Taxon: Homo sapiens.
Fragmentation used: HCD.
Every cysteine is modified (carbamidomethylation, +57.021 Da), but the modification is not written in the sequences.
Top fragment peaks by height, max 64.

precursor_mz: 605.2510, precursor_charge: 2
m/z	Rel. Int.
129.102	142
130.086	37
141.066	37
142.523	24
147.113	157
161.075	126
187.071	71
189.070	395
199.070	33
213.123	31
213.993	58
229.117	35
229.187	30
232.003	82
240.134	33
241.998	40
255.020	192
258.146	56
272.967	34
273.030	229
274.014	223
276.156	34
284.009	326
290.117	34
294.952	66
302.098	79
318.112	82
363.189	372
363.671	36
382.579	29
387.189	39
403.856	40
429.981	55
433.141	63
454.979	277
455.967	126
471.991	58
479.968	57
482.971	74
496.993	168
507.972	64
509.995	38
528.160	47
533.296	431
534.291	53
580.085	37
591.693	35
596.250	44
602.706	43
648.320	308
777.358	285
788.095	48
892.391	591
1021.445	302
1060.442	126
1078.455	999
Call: MGEDEDGLSEK 0.99
Mods: none
Monoisotopic mass: 1208.4867 Da
Intensity explained: 59%
Backbone bonds with an ion: 9 of 10
Protein match: Inactive phospholipase D5 (PLD5, Q8N7P1)
Organism: Homo sapiens
Order not shown by the fragments: G7-L8
Peaks accounted for:
1078.455 y_10
892.391 y_8
533.296 y_5
189.070 b_2
363.189 y_3
648.320 y_6
777.358 y_7
147.113 y_1
129.102 y_1-H2O
161.075 a_2
1060.442 y_10-H2O
318.112 b_3
302.098 internal-GED
187.071 internal-GE
433.141 b_4
258.146 y_2-H2O
596.250 p-H2O++
387.189 internal-GLSE
130.086 y_1-NH3
290.117 a_3
276.156 y_2